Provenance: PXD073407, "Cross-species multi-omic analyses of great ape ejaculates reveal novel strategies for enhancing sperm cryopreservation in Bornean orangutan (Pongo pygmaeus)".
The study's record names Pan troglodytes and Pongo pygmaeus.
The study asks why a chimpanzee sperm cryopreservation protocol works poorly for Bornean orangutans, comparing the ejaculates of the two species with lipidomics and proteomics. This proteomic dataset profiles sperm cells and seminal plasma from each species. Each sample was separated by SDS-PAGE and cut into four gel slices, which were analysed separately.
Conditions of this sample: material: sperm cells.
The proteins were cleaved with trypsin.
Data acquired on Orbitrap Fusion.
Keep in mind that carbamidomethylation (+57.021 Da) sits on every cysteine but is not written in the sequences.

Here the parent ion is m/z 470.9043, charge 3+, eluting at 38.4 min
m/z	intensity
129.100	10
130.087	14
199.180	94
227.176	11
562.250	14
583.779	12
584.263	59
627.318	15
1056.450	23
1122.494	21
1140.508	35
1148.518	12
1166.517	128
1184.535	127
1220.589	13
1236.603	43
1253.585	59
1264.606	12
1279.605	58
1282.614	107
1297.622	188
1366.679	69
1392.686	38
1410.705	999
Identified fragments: 130.09 y(1)-NH3 | 199.18 a(2) | 227.18 b(2) | 584.26 y(9)-NH3++ | 1056.45 y(8) | 1184.54 y(9) | 1236.60 a(10) | 1264.61 b(10) | 1279.61 y(10)-H2O | 1297.62 y(10) | 1410.71 prec
Sequence: LIKEFSIYMTK with a potassium ion in place of a proton (+37.956 Da); the site is not settled - low, 40%
Precursor neutral mass: 1409.691 Da